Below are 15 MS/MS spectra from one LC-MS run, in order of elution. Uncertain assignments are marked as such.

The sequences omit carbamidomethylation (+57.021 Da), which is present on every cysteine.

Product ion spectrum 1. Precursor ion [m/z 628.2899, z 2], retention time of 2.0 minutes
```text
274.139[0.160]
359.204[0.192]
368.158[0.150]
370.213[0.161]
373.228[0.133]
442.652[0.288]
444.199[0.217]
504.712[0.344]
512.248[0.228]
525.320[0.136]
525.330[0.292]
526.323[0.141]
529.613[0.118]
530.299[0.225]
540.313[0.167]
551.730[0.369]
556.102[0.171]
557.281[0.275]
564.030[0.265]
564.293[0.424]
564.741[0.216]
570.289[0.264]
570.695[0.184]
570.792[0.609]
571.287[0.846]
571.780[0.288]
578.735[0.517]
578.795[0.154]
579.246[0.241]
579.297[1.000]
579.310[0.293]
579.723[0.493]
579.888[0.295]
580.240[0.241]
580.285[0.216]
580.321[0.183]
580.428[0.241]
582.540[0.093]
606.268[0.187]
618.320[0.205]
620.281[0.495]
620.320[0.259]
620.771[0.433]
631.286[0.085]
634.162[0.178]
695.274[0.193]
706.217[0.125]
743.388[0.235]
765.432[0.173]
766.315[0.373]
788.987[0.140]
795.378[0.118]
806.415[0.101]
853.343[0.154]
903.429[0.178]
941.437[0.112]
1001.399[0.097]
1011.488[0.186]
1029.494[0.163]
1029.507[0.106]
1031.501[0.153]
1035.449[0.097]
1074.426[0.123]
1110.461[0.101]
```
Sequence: KGPSS[Phospho]TGASGQAK [low]; KGPS[Phospho]STGASGQAK [very low]; KGPSST[Phospho]GASGQAK [very low]
Neutral mass: 1254.565 Da
Labelled peaks (first sequence):
579.297 → p-H3PO4++
766.315 → b8+
618.320 → y7+
695.274 → b7+
1011.488 → b12-H3PO4+
1029.494 → y12-H3PO4+
853.343 → b9+

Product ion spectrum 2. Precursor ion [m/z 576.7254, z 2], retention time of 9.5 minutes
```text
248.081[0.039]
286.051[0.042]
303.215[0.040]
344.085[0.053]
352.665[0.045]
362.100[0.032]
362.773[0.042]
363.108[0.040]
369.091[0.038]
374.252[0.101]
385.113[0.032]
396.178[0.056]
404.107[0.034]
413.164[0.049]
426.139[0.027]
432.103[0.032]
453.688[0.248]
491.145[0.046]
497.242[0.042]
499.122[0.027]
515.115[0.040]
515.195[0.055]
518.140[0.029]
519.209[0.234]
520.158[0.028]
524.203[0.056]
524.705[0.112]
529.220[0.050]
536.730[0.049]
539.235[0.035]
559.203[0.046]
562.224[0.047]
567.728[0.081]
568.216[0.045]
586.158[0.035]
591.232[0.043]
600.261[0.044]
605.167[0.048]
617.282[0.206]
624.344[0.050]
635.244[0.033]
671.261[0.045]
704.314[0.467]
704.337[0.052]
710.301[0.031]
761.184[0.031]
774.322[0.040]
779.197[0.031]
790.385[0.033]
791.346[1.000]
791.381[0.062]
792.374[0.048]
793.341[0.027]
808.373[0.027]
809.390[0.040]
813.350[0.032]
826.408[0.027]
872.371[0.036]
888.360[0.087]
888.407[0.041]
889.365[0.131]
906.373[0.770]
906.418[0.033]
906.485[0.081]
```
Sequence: DMDSSY[Phospho]AKR [very high]
Chemical formula: C43H70N13O20PS; Precursor mass error: +3.8 ppm; Explained intensity: 61%; Backbone bonds with an ion: 7 of 8; Neutral mass: 1151.436 Da
Labelled peaks:
791.346 → y6+
906.373 → y7+
704.314 → y5+
453.688 → y7++
519.209 → y8++
617.282 → y4+
374.252 → y3+
888.360 → y7-H2O+
396.178 → y6++
568.216 → p-NH3++
600.261 → y4-NH3+
303.215 → y2+
774.322 → y6-NH3+
362.100 → b3+
761.184 → b6-H2O+
779.197 → b6+

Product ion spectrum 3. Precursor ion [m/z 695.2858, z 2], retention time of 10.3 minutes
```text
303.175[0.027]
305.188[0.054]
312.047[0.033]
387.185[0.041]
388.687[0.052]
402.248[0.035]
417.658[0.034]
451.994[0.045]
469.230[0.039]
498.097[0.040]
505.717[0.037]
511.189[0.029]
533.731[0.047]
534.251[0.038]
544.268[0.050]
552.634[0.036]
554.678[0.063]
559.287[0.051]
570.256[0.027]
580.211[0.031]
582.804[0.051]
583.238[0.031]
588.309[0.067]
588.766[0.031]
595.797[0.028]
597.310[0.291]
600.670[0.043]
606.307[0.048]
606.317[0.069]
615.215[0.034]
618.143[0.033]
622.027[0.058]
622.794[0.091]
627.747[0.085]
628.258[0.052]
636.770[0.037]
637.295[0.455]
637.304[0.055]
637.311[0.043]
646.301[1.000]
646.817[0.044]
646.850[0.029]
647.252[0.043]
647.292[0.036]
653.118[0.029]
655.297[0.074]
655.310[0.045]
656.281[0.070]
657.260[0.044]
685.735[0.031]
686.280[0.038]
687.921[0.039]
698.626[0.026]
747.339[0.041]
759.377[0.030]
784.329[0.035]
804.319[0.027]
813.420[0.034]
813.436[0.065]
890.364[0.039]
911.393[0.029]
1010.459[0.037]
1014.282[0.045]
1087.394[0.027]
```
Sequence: SHRS[Phospho]SVS[Phospho]SVGAR [very low]; SHRS[Phospho]SVSS[Phospho]VGAR [very low]; SHRSS[Phospho]VS[Phospho]SVGAR [very low]; SHRSS[Phospho]VSS[Phospho]VGAR [very low]
Neutral mass: 1388.557 Da
Labelled peaks (first sequence):
646.301 → p-H3PO4++
656.281 → y6+
890.364 → b8-H3PO4+
534.251 → y10-H3PO4++
686.280 → p-H2O++
402.248 → y4+
583.238 → y10++
911.393 → y9-H3PO4+
303.175 → y3+
1087.394 → b9+

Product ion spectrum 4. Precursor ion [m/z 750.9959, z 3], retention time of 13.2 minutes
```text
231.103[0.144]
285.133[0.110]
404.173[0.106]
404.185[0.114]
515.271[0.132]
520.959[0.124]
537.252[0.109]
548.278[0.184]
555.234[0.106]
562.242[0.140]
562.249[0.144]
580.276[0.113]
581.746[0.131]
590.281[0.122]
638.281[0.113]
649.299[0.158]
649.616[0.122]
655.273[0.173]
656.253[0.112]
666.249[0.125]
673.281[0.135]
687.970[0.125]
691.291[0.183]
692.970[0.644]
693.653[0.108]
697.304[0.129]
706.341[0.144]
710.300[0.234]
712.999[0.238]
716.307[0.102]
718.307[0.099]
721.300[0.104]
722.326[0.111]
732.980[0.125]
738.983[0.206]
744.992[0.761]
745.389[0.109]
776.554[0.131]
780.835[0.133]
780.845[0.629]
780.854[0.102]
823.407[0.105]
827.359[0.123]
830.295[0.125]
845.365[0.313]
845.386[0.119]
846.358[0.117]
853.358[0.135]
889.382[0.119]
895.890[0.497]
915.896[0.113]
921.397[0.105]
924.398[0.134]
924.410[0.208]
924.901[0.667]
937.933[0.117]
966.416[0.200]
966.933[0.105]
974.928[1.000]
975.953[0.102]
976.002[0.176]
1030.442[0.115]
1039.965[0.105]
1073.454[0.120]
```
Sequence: SSQTGTEPGAAHTSS[Phospho]PQPSTSR [moderate]; SSQTGTEPGAAHTS[Phospho]SPQPSTSR [very low]
Neutral mass: 2249.966 Da
Labelled peaks (first sequence):
974.928 → y19++
744.992 → p-H2O+++
692.970 → y20+++
780.845 → y15++
895.890 → y17++
845.365 → b9+
966.416 → y19-NH3++
691.291 → b7+
562.249 → b6+
673.281 → b7-H2O+
924.398 → y18++
827.359 → b9-H2O+
1073.454 → y21-H2O++
1030.442 → y20-NH3++
915.896 → y18-NH3++
404.173 → b4+
555.234 → y10-H2O++

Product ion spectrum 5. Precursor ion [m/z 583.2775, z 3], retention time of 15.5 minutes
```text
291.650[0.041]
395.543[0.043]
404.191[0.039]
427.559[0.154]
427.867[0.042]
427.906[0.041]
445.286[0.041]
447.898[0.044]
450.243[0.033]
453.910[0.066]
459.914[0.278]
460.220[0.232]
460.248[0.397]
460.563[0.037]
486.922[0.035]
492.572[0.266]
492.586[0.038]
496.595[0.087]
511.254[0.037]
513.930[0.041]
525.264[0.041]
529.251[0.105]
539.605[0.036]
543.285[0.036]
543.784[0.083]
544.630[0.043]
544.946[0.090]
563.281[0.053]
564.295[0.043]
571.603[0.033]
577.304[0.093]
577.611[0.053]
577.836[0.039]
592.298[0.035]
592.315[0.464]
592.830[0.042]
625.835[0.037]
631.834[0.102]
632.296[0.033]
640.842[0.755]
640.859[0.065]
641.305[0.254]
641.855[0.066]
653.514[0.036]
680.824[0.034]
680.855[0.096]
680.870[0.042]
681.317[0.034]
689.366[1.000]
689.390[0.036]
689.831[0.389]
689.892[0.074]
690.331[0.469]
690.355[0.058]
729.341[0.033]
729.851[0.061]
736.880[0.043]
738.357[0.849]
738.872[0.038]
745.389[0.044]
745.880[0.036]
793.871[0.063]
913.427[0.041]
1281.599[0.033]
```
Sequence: GSQPPPAAESQSS[Phospho]LRR [low]; GSQPPPAAESQS[Phospho]SLRR [low]; GSQPPPAAES[Phospho]QSSLRR [very low]
Neutral mass: 1746.811 Da
Labelled peaks (first sequence):
689.366 → y13-H3PO4++
738.357 → y13++
640.842 → y12-H3PO4++
690.331 → y12++ isotope
592.315 → y11-H3PO4++
689.831 → y12++
492.572 → y13+++
641.305 → y11++
543.784 → y10-H3PO4++
793.871 → y14-NH3++
729.851 → y13-NH3++
563.281 → PPPAAE internal
913.427 → y7+
681.317 → y5-NH3+
680.824 → y12-H2O++
1281.599 → y11+
632.296 → y11-H2O++

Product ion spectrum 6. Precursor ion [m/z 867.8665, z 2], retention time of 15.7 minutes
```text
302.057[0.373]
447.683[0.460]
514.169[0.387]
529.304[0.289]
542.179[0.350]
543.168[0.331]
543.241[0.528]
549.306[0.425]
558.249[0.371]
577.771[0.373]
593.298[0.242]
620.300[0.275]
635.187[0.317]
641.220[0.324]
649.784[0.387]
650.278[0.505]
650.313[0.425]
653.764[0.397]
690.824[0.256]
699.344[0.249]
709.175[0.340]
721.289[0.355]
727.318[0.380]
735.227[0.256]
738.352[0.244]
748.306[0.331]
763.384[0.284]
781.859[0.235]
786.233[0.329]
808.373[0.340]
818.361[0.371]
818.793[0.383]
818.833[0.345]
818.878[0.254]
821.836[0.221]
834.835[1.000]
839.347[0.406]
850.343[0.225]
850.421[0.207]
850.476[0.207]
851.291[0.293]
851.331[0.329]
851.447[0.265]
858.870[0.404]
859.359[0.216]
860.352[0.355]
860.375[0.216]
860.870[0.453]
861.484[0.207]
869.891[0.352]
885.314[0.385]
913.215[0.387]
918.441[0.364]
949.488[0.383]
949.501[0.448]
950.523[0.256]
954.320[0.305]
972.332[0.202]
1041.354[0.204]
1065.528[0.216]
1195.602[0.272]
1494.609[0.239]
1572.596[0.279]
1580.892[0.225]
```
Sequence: GPSY[Phospho]GEDVSNTTTAQK [high]; GPS[Phospho]YGEDVSNTTTAQK [very low]
Chemical formula: C68H108N19O32P; Precursor mass error: +2.3 ppm; Explained intensity: 16%; Backbone bonds with an ion: 4 of 15; Neutral mass: 1733.718 Da
Labelled peaks (first sequence):
949.501 → y9+
839.347 → y15++
858.870 → p-H2O++
885.314 → b8+
786.233 → b7+
954.320 → b9-H2O+
763.384 → y7+
818.878 → p-H3PO4++
859.359 → p-NH3++
850.421 → y8+
972.332 → b9+

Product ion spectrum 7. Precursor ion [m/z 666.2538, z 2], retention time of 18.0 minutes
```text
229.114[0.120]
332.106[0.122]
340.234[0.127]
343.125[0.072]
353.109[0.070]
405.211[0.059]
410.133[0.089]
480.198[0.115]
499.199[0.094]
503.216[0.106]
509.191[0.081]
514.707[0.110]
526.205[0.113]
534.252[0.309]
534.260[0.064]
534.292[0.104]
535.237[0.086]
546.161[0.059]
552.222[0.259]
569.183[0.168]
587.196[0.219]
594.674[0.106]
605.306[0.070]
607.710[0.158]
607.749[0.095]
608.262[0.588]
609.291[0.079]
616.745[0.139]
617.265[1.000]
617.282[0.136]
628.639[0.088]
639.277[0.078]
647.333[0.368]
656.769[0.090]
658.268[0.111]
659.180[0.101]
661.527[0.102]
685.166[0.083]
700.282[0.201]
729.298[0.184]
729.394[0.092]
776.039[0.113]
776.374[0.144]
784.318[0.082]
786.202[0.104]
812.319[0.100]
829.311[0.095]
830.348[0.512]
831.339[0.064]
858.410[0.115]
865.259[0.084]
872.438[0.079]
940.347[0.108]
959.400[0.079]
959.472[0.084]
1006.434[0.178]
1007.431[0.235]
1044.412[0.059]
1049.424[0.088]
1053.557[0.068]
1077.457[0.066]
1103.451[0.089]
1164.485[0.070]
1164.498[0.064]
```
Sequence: S[Phospho]SADDEIEETR [high]; SS[Phospho]ADDEIEETR [very low]
Chemical formula: C48H79N14O28P; Precursor mass error: +0.3 ppm; Explained intensity: 31%; Backbone bonds with an ion: 7 of 10; Neutral mass: 1330.493 Da
Labelled peaks (first sequence):
617.265 → p-H3PO4++
647.333 → y5+
534.252 → y4+
587.196 → b6-H3PO4+
700.282 → b7-H3PO4+
1006.434 → y8+
776.374 → y6+
829.311 → b8-H3PO4+
685.166 → b6+
343.125 → b4-H3PO4+
1077.457 → y9+
1164.498 → y10+
405.211 → y3+

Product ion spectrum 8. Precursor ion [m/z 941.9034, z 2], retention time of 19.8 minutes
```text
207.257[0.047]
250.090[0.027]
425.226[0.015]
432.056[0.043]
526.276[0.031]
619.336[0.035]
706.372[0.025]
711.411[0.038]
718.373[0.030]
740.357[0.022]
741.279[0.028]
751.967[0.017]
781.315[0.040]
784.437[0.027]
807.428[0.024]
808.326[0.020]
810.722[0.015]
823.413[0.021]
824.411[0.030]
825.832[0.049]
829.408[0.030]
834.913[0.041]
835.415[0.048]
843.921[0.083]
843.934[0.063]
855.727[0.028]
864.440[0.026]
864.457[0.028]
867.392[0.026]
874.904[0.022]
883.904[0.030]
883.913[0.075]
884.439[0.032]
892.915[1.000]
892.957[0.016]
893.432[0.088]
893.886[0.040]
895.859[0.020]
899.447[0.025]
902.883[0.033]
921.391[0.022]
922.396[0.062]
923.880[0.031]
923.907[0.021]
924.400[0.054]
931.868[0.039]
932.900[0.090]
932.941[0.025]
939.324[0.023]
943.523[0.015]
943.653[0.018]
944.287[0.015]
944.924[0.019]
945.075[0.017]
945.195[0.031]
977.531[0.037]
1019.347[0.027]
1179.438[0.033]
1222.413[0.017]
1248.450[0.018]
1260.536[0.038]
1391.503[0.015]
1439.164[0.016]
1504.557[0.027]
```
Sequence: RAQS[Phospho]TDS[Phospho]LGTSGSLQSK [moderate]; RAQST[Phospho]DS[Phospho]LGTSGSLQSK [very low]; RAQS[Phospho]T[Phospho]DSLGTSGSLQSK [very low]
Neutral mass: 1881.792 Da
Labelled peaks (first sequence):
892.915 → p-H3PO4++
932.900 → p-H2O++
977.531 → y10+
619.336 → y6+
526.276 → b5-H3PO4+
1504.557 → b14-NH3+
1019.347 → b8+
864.440 → y9+
706.372 → y7+
807.428 → y8+
921.391 → b8-H3PO4+
425.226 → b4-H3PO4+
1391.503 → b13-NH3+

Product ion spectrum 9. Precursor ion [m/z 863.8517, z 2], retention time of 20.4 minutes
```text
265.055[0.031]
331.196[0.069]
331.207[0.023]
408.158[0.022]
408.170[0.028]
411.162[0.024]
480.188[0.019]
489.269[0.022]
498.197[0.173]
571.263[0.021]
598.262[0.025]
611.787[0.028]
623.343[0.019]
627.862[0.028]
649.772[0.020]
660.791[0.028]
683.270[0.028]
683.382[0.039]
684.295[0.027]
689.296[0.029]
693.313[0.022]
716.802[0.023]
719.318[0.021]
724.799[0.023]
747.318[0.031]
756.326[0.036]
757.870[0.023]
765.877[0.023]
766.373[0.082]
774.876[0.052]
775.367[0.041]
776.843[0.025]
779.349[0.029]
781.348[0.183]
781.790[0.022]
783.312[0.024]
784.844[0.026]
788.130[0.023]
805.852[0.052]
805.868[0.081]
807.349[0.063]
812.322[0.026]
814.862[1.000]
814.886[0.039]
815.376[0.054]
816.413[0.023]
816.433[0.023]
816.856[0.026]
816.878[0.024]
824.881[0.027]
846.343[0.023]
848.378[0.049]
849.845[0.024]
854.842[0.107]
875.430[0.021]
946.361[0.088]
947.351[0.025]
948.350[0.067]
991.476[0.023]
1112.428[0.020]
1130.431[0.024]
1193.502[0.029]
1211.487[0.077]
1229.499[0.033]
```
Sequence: FMEQSRS[Phospho]PSVS[Phospho]PSK [high]; FMEQSRS[Phospho]PSVSPS[Phospho]K [very low]
Chemical formula: C66H109N19O29P2S; Precursor mass error: +3.1 ppm; Explained intensity: 57%; Backbone bonds with an ion: 8 of 13; Neutral mass: 1725.689 Da
Labelled peaks (first sequence):
814.862 → p-H3PO4++
781.348 → y7+
498.197 → y4+
854.842 → p-H2O++
1211.487 → b10-H2O+
331.196 → y3+
948.350 → y8+
848.378 → b7-H3PO4+
1229.499 → b10+
779.349 → b6+
684.295 → y6+
1130.431 → b9+
724.799 → y12++
781.790 → b13-H2O++
408.158 → b3+
649.772 → b11-H3PO4++
1112.428 → b9-H2O+
480.188 → y4-H2O+

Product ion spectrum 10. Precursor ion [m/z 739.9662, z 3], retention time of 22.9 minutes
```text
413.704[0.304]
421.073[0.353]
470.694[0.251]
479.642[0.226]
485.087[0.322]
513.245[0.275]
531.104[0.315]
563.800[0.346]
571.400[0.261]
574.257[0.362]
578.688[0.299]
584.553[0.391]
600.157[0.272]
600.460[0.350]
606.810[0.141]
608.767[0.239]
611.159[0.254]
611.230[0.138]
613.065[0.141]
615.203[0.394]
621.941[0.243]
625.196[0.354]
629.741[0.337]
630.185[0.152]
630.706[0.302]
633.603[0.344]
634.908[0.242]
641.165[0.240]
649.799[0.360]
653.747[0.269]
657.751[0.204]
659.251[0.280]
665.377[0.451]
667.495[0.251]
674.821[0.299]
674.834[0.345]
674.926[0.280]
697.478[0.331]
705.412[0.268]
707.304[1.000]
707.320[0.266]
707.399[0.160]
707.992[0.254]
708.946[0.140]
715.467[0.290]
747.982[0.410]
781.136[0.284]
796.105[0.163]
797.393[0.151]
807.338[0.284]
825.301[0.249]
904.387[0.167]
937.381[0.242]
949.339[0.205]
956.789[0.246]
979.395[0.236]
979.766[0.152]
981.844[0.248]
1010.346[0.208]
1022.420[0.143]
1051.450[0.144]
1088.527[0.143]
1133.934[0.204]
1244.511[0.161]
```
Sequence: SRDAT[Phospho]PPVS[Phospho]PINM[Oxidation]EDQER [low]; S[Phospho]RDATPPVS[Phospho]PINM[Oxidation]EDQER [very low]
Neutral mass: 2216.877 Da
Labelled peaks (first sequence):
707.304 → p-H3PO4+++
574.257 → y9++
659.251 → y5-NH3+
513.245 → b5-H3PO4+
937.381 → y7+
608.767 → y10-H3PO4++
949.339 → b16-NH3++
657.751 → y10++
904.387 → b8+
611.230 → b5+

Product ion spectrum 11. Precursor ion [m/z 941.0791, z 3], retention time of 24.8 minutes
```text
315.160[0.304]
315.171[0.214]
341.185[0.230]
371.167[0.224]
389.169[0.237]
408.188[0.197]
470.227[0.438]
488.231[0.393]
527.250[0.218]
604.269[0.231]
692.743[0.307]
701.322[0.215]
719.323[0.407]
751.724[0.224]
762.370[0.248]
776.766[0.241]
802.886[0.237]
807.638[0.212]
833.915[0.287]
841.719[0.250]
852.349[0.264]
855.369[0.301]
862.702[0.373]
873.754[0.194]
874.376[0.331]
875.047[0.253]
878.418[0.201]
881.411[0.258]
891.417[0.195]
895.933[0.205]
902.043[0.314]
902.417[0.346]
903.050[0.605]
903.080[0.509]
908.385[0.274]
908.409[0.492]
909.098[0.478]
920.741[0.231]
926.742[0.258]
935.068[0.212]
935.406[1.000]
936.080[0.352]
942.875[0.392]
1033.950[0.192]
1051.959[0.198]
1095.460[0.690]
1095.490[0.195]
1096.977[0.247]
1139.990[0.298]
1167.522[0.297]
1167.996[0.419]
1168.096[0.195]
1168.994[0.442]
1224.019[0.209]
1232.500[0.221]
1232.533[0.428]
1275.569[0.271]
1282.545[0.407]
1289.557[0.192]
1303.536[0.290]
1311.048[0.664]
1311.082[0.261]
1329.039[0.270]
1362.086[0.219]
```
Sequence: VTGTEGSSSTLVDY[Phospho]TSTSSTGGS[Phospho]PVRK [very low]; VTGTEGSSSTLVDYTSTSS[Phospho]TGGS[Phospho]PVRK [very low]; VTGTEGSSSTLVDYTSTS[Phospho]STGGS[Phospho]PVRK [very low]; VTGTEGSSSTLVDYTS[Phospho]TSSTGGS[Phospho]PVRK [very low]
Neutral mass: 2820.215 Da
Labelled peaks (first sequence):
935.406 → p-NH3+++
1095.460 → y20++
1311.048 → y25++
908.409 → p-H3PO4+++
470.227 → b5-H2O+
719.323 → b8+
1282.545 → y24++
488.231 → b5+
874.376 → y25+++
855.369 → y24+++
1167.522 → y22++
1329.039 → b26-H2O++
881.411 → y8+
762.370 → y7-H2O+
341.185 → b4-H2O+
527.250 → b6-H2O+
701.322 → b8-H2O+
935.068 → p-H2O+++
1051.959 → y19++

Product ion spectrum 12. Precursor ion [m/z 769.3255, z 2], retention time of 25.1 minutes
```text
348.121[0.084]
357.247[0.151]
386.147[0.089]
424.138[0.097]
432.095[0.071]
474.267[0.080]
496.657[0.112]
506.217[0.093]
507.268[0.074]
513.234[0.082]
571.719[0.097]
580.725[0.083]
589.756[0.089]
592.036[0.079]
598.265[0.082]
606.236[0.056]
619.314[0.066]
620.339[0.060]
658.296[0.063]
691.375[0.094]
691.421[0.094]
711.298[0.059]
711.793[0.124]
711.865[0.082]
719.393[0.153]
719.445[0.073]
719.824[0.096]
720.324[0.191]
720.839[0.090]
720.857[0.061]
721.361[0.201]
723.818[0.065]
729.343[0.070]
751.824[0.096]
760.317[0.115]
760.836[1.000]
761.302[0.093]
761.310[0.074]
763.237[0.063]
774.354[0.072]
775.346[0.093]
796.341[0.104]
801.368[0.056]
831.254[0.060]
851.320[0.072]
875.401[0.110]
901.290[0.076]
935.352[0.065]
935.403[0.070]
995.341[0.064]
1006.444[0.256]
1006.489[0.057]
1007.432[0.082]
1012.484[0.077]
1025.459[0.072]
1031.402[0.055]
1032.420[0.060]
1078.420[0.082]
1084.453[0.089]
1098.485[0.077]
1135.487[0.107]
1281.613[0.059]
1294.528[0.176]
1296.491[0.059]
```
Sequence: KDCEAY[Phospho]ALQMTK [high]
Chemical formula: C61H101N16O24PS2; Precursor mass error: +0.7 ppm; Explained intensity: 17%; Backbone bonds with an ion: 4 of 11; Neutral mass: 1536.636 Da
Labelled peaks:
720.324 → p-H3PO4++
1294.528 → y10+
760.317 → p-H2O++
571.719 → b9-NH3++
424.138 → b6++
691.375 → y6+
386.147 → b3-H2O+
901.290 → b7-NH3+
507.268 → y4+
620.339 → y5+
1031.402 → b8+

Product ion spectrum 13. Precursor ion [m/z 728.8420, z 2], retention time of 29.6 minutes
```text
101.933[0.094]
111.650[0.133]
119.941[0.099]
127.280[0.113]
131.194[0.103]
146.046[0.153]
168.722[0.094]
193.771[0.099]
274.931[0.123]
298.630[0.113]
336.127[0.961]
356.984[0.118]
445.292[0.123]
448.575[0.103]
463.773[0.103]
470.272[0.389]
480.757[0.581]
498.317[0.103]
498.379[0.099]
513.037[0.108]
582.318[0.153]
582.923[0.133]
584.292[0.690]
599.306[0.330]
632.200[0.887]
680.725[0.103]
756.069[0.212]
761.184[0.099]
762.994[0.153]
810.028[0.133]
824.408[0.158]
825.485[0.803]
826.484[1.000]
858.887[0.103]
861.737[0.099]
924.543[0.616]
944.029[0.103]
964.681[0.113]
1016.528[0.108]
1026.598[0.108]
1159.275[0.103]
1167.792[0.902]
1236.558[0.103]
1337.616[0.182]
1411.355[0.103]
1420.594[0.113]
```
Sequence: SDSY[Phospho]VLLEHSVK [low]; S[Phospho]DSYVLLEHSVK [very low]
Neutral mass: 1455.669 Da
Labelled peaks (first sequence):
632.200 → b5+
825.485 → y7+
584.292 → y9++
924.543 → y8+
470.272 → y4+
599.306 → y5+

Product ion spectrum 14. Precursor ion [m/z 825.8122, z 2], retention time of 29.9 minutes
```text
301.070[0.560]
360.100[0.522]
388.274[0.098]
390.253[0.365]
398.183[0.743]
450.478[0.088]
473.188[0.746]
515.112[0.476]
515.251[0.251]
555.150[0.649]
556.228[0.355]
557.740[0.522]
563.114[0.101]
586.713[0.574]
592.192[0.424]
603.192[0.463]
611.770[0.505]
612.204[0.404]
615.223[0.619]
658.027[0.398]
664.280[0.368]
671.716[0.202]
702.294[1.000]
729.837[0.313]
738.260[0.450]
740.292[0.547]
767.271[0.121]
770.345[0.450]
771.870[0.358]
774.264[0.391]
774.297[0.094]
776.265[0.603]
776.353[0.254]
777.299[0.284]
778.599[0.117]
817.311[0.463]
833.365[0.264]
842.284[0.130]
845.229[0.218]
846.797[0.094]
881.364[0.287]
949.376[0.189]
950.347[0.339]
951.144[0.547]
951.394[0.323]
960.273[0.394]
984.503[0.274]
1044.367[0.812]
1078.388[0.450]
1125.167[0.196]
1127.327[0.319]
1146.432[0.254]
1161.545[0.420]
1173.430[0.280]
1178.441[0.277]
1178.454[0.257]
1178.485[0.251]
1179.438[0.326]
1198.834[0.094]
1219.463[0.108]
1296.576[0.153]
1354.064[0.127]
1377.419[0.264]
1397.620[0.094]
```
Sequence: DEDLTQDY[Phospho]EEWK [high]
Chemical formula: C68H96N15O31P; Precursor mass error: -2.2 ppm; Explained intensity: 14%; Backbone bonds with an ion: 3 of 11; Neutral mass: 1649.610 Da
Labelled peaks:
702.294 → b6+
473.188 → b4+
360.100 → b3+
556.228 → b5-H2O+
1179.438 → y8+ isotope
1178.441 → y8+

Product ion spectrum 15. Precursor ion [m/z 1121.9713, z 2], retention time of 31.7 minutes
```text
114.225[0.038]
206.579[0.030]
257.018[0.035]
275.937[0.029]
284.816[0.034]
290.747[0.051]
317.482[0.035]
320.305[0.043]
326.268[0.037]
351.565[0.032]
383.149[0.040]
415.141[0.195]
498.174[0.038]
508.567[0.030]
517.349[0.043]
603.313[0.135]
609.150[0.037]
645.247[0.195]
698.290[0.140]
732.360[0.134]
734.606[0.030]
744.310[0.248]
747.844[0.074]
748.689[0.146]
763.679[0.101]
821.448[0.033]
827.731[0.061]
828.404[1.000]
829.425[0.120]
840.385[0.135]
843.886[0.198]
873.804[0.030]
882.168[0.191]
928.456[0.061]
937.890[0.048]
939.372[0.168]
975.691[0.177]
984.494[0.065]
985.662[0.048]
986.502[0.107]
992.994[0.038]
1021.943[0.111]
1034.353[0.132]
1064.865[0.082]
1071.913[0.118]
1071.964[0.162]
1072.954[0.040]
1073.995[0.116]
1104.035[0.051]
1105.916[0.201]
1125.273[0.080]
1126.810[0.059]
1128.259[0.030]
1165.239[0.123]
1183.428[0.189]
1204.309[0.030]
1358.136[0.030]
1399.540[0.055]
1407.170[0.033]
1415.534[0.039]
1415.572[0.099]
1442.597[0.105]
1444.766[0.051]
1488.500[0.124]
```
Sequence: AENNSEVGASGY[Phospho]GVPGPTWDR [moderate]; AENNSEVGAS[Phospho]GYGVPGPTWDR [very low]
Neutral mass: 2241.928 Da
Labelled peaks (first sequence):
828.404 → y7+
744.310 → b7+
645.247 → b6+
1021.943 → y19++
1442.597 → y13+
984.494 → y9+
1415.534 → b14+

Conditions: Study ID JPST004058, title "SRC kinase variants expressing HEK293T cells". The analysed material came from Homo sapiens. The sample: strain: HEK293T; material: cell lysate; extract: TiO2 phosphopeptide enrichment. The sample was digested using trypsin.